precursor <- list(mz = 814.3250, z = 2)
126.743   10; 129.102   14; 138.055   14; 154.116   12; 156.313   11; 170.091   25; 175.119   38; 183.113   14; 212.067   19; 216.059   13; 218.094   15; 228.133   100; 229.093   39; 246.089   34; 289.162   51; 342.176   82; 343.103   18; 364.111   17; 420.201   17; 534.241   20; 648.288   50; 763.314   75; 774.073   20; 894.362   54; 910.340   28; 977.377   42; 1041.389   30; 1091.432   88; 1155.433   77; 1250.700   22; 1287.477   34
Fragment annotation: 175.119 -> y1 | 289.162 -> y2 | 420.201 -> y3 | 534.241 -> y4 | 648.288 -> y5 | 763.314 -> y6 | 894.362 -> y7 | 1041.389 -> y8 | 1155.433 -> y9 | 228.133 -> b2 | 342.176 -> b3 | 1091.432 -> y9-CH4SO | 218.094 -> int. NM-CO | 229.093 -> int. NN | 246.089 -> int. NM
Interpretation: INNMNM[+15.9949]MDNNMNR, probability 70%; else INNMNMM[+15.9949]DNNMNR, probability 30%
The doubt is over which residue is modified.
Protein: Uncharacterized protein MAL13P1.336-like (LOC103523358, A0A3Q0JK32)
Protein's organism: Diaphorina citri

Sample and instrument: Origin (species): Diaphorina citri. The study compares protein profiles of blue and non-blue (gray and yellow) color morphs of the Asian citrus psyllid, which differ in flight capacity and in how efficiently they transmit the Huanglongbing-associated bacterium. It also asks how infection with that bacterium changes the abundance of immunity-related proteins in each morph. The peptides result from digestion with trypsin. The spectra were recorded on Q Exactive.